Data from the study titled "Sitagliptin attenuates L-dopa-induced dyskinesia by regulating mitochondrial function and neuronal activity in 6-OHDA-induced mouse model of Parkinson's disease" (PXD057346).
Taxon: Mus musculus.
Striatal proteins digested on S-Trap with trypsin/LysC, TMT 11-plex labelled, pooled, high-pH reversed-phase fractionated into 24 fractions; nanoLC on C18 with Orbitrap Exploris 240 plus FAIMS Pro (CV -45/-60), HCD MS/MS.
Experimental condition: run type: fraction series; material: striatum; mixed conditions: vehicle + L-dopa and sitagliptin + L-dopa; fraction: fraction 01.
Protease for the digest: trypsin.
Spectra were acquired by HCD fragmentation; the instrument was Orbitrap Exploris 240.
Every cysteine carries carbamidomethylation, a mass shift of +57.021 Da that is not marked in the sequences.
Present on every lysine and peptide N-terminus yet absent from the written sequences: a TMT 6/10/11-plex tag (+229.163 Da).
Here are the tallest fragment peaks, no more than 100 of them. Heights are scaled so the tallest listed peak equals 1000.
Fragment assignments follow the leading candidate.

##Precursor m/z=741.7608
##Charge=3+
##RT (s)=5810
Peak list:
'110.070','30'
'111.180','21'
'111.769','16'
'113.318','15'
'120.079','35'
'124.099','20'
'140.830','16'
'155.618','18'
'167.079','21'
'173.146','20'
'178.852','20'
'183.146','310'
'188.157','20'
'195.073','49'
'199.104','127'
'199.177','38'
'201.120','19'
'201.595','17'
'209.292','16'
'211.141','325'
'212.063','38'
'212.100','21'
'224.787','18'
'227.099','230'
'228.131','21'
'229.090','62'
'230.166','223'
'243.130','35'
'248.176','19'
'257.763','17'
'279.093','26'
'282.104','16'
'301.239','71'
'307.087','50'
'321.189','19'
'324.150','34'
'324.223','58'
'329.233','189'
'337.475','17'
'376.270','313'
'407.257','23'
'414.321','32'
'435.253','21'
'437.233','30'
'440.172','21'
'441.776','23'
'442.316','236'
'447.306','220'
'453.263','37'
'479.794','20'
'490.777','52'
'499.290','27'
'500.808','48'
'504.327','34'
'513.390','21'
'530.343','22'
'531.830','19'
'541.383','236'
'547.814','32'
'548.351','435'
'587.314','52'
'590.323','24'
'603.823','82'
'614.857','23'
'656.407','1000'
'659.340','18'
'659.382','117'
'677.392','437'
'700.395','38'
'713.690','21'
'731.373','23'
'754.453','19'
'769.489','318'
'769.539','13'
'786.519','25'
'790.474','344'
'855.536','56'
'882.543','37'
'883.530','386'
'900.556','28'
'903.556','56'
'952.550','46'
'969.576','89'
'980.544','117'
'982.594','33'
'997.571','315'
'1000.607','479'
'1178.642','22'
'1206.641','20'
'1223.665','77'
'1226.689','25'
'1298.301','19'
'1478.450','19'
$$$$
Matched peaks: 183.146 [int(PL-28)], 199.104 [int(PE-28)], 211.141 [int(PL)], 212.100 [int(NP)], 227.099 [int(PE)], 228.131 [int(IN)], 229.090 [int(NN)], 230.166 [tag ion], 243.130 [int(IQ(deam))], 301.239 [a1], 324.150 [int(PEP)], 324.223 [int(PLI)], 329.233 [b1], 376.270 [y1], 414.321 [a2], 437.233 [int(PEPL)], 442.316 [b2], 447.306 [y2], 453.263 [int(EPLI)], 500.808 [y7^2], 513.390 [a3], 530.343 [y3-18], 541.383 [b3], 548.351 [y3], 656.407 [b4], 659.382 [y4-18], 677.392 [y4], 769.489 [b5], 790.474 [y5], 855.536 [a6], 883.530 [b6], 903.556 [y6], 969.576 [a7], 980.544 [b7-17], 982.594 [y7-18], 997.571 [b7], 1000.607 [y7], 1206.641 [b9-17], 1223.665 [b9], 1226.689 [y9]
Sequence: VLVDINNPEPLIQ(deam)TAK
Probability: 0.99
Competing matches: none
Calculated monoisotopic mass: 2222.2928 Da; Precursor error: -14.5 ppm; Backbone bonds with an ion: 14 of 15; Protein: T-complex protein 1 subunit epsilon (Cct5, P80316); Position in protein: 155-170; Protein's organism: Mus musculus; Measured neutral mass: 2222.261 Da